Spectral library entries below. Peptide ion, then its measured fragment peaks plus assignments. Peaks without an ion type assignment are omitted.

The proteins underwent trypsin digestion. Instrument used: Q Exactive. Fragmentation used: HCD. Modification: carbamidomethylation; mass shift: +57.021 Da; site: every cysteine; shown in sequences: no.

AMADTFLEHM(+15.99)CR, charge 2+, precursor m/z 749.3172
<pre>
120.081 [8.9] (imm F)
175.090 [91.9] (a2)
175.117 [16.3] (y1)
203.085 [100.0] (b2)
217.082 [7.5] (int DT)
221.129 [7.3] (int TF-CO)
249.125 [8.6] (int TF)
270.108 [4.3] (int ADT-H2O)
274.122 [16.1] (b3)
288.119 [17.4] (int ADT)
318.113 [15.0] (int MAD)
335.150 [19.5] (y2)
418.185 [13.4] (y3-CH4SO)
435.191 [6.7] (int ADTF)
472.190 [9.4] (b5-H2O)
482.185 [25.9] (y3)
490.194 [15.9] (b5)
504.722 [14.0] (y7^2+)
523.248 [8.8] (y8-CH4SO^2+)
555.248 [62.1] (y8^2+)
580.761 [7.4] (y9-CH4SO^2+)
603.754 [6.7] (y9-H2O^2+)
612.761 [12.5] (y9^2+)
616.281 [17.7] (y10-CH4SO^2+)
619.244 [60.8] (y4)
637.267 [11.1] (b6)
639.274 [7.5] (y10-H2O^2+)
648.278 [23.8] (y10^2+)
648.782 [24.1] (y10^2+ isotope)
681.802 [9.7] (y11-CH4SO^2+)
684.290 [40.9] (y5-CH4SO)
713.802 [11.3] (y11^2+)
714.302 [11.5] (y11^2+ isotope)
717.321 [49.2] (precursor-CH4SO^2+)
740.310 [13.9] (precursor-H2O^2+)
797.373 [42.5] (y6-CH4SO)
861.372 [58.3] (y6)
944.437 [31.8] (y7-CH4SO)
1008.436 [35.2] (y7)
1045.491 [23.6] (y8-CH4SO)
1109.488 [22.7] (y8)
1160.515 [24.5] (y9-CH4SO)
1224.512 [22.7] (y9)
1231.558 [35.6] (y10-CH4SO)
1295.553 [30.3] (y10)
</pre>
Confidence: confident, 99%